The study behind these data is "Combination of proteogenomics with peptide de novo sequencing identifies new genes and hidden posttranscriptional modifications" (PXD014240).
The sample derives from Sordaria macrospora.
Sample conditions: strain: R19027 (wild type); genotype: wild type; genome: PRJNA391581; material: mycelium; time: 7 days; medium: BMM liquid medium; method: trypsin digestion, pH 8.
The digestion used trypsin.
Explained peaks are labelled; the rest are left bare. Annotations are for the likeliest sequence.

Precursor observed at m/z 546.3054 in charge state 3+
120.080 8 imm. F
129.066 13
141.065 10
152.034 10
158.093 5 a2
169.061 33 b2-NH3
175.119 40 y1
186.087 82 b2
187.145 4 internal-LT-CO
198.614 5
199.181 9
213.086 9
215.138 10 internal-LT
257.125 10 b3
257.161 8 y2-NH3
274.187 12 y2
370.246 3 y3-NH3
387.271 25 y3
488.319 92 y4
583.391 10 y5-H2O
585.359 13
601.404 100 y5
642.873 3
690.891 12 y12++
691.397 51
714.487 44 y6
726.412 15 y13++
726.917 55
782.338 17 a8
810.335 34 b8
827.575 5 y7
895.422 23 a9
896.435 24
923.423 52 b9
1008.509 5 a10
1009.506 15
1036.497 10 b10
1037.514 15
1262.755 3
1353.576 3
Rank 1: GQAPDFTALILTLVR and a sodium ion in place of a proton (+21.982 Da), position not fixed by the fragments [0.90]